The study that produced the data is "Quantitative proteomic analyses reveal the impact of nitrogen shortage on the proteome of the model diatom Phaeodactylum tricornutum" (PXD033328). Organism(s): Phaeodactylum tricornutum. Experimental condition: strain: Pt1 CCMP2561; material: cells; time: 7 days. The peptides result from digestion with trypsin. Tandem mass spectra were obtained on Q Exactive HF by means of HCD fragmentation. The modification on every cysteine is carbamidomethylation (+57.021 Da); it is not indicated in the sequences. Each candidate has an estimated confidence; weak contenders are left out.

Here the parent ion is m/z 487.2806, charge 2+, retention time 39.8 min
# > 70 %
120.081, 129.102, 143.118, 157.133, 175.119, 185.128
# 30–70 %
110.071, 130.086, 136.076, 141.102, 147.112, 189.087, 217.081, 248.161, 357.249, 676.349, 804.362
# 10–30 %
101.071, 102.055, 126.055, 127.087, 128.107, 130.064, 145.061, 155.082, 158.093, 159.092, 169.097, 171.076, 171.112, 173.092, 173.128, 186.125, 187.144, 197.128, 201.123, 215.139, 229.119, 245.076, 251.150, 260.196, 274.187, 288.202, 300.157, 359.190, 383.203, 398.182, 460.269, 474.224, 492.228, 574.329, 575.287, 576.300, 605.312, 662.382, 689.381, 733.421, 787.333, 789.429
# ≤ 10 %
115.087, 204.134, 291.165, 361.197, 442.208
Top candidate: LALAIDETK - 99%
PTMs: none
Molecular formula: C43H76N10O15
Theoretical neutral mass: 972.5492 Da
Precursor mass error: -2.6 ppm
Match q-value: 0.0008
Protein match: phosphoserine transaminase (PTTT1_LOCUS269, A0A8J9WZU8)
Location: 40-48
Taxon: Phaeodactylum tricornutum
Precursor neutral mass: 972.547 Da
Interpreted peaks: 147.11 y1+, 248.16 y2+, 492.23 y4+, 605.31 y5+, 676.35 y6+, 789.43 y7+, 185.13 b2+, 129.10 y1-H2O+, 130.09 y1-NH3+, 359.19 y3-H2O+, 157.13 a2+, 300.16 int AID, 102.06 immonium E